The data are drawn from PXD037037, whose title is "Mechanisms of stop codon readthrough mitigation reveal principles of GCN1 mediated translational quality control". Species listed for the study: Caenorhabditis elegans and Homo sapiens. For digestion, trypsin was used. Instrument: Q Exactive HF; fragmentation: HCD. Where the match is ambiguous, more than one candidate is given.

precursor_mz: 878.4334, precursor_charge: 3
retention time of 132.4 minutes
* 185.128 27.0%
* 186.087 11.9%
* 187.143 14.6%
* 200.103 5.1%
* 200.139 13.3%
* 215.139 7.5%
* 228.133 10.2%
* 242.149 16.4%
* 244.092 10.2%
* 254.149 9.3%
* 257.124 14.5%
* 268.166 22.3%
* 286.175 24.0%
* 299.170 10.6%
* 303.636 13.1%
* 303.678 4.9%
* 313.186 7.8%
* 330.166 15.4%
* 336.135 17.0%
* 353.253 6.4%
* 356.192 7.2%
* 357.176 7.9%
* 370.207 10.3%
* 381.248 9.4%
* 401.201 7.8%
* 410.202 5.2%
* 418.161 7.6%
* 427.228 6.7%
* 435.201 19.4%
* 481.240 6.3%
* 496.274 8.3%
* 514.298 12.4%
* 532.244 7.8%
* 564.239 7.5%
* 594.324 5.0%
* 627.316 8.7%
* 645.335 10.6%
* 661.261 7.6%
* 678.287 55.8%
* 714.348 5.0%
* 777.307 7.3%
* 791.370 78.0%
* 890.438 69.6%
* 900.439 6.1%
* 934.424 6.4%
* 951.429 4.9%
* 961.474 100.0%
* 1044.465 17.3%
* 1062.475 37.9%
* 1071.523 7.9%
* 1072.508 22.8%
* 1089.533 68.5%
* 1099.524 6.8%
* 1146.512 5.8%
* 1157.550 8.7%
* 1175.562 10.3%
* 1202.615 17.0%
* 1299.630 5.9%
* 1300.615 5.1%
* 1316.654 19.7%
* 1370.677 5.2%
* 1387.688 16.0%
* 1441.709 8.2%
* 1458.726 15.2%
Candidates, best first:
1. IATLDMSSDQIAANLQAVIN[Deamidated]EVC[Carbamidomethyl]R (0.45)
Matched peaks:
b2: 185.128
AN internal: 186.087
TL-CO internal: 187.143
QA internal: 200.103
NL-CO internal: 200.139
TL internal: 215.139
NL internal: 228.133
QI internal: 242.149
DQ internal: 244.092
AAN internal: 257.124
b3-H2O: 268.166
b3: 286.175
ANL internal: 299.170
QIA internal: 313.186
TLD internal: 330.166
NLQ internal: 356.192
DQI internal: 357.176
IAAN internal: 370.207
b4-H2O: 381.248
ATLD internal: 401.201
ANLQ internal: 427.228
y8++: 481.240
b5-H2O: 496.274
b6-H2O: 627.316
y5-NH3: 661.261
y5: 678.287
b7-H2O: 714.348
y6: 791.370
y7: 890.438
b9: 934.424
y8: 961.474
b10-H2O: 1044.465
b10: 1062.475
y9-H2O: 1071.523
y9-NH3: 1072.508
y9: 1089.533
b11-H2O: 1157.550
b11: 1175.562
y10: 1202.615
b13-H2O: 1299.630
b13-NH3: 1300.615
y11: 1316.654
y12-NH3: 1370.677
y12: 1387.688
y13-NH3: 1441.709
y13: 1458.726